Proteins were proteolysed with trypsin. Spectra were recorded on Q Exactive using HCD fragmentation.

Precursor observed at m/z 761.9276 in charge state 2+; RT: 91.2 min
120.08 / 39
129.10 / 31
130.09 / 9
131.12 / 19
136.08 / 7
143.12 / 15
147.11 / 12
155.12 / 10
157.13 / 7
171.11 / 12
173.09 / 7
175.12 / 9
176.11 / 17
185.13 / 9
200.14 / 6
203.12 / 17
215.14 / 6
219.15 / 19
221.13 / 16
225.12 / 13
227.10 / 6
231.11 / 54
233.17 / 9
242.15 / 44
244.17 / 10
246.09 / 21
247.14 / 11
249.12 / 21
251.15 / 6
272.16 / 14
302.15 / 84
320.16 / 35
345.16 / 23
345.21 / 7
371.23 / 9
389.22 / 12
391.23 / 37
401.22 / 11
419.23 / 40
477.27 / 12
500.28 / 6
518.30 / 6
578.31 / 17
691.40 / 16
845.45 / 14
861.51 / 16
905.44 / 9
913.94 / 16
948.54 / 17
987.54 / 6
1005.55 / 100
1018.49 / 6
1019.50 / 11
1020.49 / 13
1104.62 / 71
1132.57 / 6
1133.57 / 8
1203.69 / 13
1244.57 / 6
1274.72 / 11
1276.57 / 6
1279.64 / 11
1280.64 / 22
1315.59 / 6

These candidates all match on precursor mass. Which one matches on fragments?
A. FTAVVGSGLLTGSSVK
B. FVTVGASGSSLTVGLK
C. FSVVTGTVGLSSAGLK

A. Count of matched b and y ions: 14 for A, 4 for B and 1 for C.

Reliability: 99%
Peak identities: {"120.08": "immonium F", "129.10": "y1-H2O", "130.09": "y1-NH3", "143.12": "AV-CO internal", "147.11": "y1", "171.11": "AV internal", "173.09": "TA internal", "215.14": "LT internal", "221.13": "a2", "231.11": "b2-H2O", "249.12": "b2", "272.16": "TAV internal", "302.15": "b3-H2O", "320.16": "b3", "371.23": "TAVV internal", "391.23": "a4", "401.22": "b4-H2O", "419.23": "b4", "477.27": "y5", "500.28": "b5-H2O", "518.30": "b5", "578.31": "y6", "691.40": "y7", "861.51": "y9", "948.54": "y10", "987.54": "y11-H2O", "1005.55": "y11", "1104.62": "y12", "1203.69": "y13", "1274.72": "y14"}